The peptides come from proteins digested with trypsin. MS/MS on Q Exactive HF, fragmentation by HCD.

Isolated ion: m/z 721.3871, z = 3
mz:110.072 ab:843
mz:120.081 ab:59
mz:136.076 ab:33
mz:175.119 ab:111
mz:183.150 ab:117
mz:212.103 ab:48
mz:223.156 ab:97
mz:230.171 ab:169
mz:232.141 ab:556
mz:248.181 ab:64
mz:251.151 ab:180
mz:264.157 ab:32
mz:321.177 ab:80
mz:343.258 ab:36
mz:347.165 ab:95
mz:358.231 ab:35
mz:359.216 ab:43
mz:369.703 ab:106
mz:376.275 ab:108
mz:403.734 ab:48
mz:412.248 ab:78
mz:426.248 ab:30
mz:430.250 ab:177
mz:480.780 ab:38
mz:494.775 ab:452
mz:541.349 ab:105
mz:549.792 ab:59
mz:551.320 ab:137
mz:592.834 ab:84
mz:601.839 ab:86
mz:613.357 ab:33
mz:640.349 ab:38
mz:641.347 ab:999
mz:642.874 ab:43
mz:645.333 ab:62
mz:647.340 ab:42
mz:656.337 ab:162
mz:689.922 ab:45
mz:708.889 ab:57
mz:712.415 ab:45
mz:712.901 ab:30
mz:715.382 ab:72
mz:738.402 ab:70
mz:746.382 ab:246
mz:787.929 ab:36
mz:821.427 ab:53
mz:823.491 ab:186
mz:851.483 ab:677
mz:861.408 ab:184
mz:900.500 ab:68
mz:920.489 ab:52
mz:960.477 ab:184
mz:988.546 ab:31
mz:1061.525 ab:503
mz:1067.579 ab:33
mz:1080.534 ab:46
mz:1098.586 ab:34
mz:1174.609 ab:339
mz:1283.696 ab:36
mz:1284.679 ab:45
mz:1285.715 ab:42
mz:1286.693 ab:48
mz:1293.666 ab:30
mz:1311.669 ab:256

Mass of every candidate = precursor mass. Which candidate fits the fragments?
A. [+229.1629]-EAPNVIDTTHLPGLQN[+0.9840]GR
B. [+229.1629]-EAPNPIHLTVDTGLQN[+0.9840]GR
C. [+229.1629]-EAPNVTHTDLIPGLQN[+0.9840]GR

The answer is B. Match counts for b and y ions: 8 for A, 22 for B and 8 for C.

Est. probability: 0.99
Identified fragments:
ion	m/z
b4	641.347
imm H	110.072
b6	851.483
y2	232.141
y10	1061.525
b7++	494.775
y11	1174.609
y12	1311.669
y7	746.382
a6	823.491
y9	960.477
y8	861.408
internal-IH	251.151
b2	430.250
whole tag	230.171
y12++	656.337
b8++	551.320
y1	175.119
internal-IH-CO	223.156
y3	347.165
b9++	601.839
b9-H2O++	592.834
precursor-H2O+++	715.382
b5	738.402
y6	645.333
b11++	708.889
internal-PN	212.103
b1	359.216
b13++	787.929
b7	988.546
y12-H2O	1293.666